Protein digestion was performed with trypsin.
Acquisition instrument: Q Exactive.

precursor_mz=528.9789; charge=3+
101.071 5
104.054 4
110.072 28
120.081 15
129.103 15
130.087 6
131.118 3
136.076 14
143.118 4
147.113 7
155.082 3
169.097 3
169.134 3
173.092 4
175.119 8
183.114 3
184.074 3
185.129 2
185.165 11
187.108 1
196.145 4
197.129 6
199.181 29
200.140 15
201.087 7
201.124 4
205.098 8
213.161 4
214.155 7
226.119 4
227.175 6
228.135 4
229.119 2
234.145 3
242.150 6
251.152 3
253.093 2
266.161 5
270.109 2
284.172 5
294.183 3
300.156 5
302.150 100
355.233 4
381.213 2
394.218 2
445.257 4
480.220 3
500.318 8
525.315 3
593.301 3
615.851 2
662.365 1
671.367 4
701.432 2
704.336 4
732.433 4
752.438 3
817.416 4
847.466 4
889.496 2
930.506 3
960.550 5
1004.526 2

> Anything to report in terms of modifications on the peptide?
No, none to report.

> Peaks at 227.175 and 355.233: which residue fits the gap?
The observed gap, 128.058, agrees with the residue mass of glutamine (Q), 128.059.

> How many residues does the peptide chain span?
The peptide has 13 residues.

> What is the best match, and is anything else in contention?
LIQILDHNLLQHK
Certainty: 0.99

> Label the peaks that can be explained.
199.181 = a2+ | 110.072 = H immonium | 129.103 = y1-H2O+ | 147.113 = y1+ | 130.087 = y1-NH3+ | 227.175 = b2+ | 284.172 = y2+ | 266.161 = y2-H2O+ | 101.071 = Q immonium | 445.257 = y7++ | 671.367 = y11-NH3++ | 355.233 = b3+ | 480.220 = internal-LDHN | 752.438 = y6+ | 930.506 = b8-NH3+ | 525.315 = y4+ | 889.496 = y7+ | 394.218 = y3-H2O+ | 615.851 = y10++ | 1004.526 = y8+

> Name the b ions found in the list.
b2 and b3.

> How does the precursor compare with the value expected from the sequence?
The theoretical value, m/z 528.9789, yields a relative error of +0.1 ppm.